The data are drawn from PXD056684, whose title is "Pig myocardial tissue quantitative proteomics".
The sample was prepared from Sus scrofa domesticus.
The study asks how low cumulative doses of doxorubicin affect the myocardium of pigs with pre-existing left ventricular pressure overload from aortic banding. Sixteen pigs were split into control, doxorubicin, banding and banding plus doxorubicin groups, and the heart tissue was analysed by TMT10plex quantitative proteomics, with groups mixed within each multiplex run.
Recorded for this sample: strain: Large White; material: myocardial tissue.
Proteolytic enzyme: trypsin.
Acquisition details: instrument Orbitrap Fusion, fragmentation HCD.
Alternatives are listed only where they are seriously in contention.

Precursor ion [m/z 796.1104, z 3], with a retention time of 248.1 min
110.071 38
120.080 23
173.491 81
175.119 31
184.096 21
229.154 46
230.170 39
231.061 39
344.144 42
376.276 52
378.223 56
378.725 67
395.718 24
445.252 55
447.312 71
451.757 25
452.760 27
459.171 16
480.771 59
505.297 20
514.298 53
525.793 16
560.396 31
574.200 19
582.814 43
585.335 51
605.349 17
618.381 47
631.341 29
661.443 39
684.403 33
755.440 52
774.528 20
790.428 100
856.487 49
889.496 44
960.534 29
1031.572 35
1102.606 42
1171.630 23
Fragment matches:
m/z 120.080: immonium F
m/z 175.119: y1
m/z 230.170: whole tag
m/z 378.223: y7++
m/z 514.298: y4
m/z 585.335: y5
m/z 605.349: b3
m/z 684.403: y6
m/z 755.440: y7
m/z 790.428: b6
m/z 856.487: y8
m/z 889.496: b7
m/z 960.534: b8
m/z 1031.572: b9
m/z 1102.606: b10
m/z 1171.630: y10
Best match: (+229.16)-DFLAGGVAAAISK(+100.02)TAVAPIER
Reliability: fairly high, 90%
Could also be: none
Modified residues: a TMT 6/10/11-plex tag on the N-terminus and succinylation on K13
Theoretical neutral mass: 2385.3107 Da
Precursor mass error: -0.5 ppm
Backbone bonds with an ion: 13 of 20
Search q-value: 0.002